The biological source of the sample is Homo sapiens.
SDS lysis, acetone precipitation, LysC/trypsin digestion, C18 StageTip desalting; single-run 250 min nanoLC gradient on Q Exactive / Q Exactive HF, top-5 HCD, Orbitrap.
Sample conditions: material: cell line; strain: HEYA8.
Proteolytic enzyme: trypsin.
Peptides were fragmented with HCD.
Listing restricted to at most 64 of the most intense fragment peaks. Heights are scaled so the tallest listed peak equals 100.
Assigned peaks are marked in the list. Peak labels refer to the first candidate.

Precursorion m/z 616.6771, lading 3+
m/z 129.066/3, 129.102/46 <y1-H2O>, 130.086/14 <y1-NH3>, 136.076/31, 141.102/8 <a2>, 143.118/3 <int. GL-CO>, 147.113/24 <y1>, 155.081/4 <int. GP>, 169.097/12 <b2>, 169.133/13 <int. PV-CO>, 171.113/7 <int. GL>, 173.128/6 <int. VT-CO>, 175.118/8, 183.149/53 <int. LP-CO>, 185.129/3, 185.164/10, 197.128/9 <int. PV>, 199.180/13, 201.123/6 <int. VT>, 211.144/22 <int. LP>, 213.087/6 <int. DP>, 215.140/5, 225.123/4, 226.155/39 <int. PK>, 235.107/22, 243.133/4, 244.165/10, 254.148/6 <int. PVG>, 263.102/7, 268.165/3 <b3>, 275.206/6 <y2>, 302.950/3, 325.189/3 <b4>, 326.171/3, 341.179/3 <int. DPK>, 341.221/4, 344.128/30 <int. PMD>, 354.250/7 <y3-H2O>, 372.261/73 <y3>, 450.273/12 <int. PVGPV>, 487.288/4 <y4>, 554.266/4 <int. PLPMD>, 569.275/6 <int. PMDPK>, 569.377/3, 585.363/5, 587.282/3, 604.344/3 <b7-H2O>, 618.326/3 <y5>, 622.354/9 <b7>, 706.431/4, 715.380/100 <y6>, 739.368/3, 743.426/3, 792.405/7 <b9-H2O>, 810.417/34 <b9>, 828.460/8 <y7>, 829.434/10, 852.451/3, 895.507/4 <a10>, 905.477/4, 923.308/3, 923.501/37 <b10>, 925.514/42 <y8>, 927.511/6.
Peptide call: APVGPVTMGLPLPMDPKK (99%)
Molecular formula: C84H142N20O22S2 | Share of listed intensity explained: 79% | Protein match: Nuclear receptor corepressor 2 (NCOR2, Q9Y618) | Location: 1143-1160 | Organism: Homo sapiens | Order taken from the database: A1-P2, P5-T7, M8-G9